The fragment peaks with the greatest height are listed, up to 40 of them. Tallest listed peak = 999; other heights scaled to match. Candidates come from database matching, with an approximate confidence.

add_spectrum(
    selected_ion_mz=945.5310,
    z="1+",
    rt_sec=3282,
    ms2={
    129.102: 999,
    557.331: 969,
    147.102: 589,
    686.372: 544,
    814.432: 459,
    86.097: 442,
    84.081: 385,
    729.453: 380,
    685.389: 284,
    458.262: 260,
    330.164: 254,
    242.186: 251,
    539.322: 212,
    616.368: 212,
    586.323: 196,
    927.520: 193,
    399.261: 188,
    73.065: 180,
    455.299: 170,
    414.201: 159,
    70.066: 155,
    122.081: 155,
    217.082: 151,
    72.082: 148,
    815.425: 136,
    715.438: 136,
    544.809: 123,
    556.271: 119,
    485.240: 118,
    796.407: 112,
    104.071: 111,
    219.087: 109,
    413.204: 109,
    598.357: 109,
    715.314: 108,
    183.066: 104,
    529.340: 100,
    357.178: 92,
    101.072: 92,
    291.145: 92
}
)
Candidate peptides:
- TDIKVEQL, 0.90
Mods: none
Elemental formula: C41H72N10O15
Calculated mass: 944.5179 Da
Bond coverage: 6 of 7
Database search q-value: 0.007
Protein: Rho GTPase-activating protein 5 (ARHGAP5, Q13017)
Neutral mass: 944.524 Da
Stretches of unproven order: T1-D2
Explained peaks:
72.082 imm V
84.081 imm K-NH3
86.097 imm L/I
101.072 imm Q
217.082 b2
242.186 IK internal
330.164 b3
357.178 VEQ internal
458.262 b4
539.322 b5-H2O
557.331 b5
598.357 y5-H2O
616.368 y5
686.372 b6
729.453 y6
814.432 b7
927.520 precursor-H2O

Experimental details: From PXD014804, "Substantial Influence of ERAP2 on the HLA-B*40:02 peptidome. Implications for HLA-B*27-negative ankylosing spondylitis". The sample was sourced from Homo sapiens. Conditions of this sample: strain: HMy2.C1R transfected with HLA-B*40:02; material: B lymphoblastoid cells; extract: HLA class I-bound peptides (W6/32 immunoaffinity, acid elution). No protease was added before measurement. Instrument and fragmentation method: Q Exactive, HCD.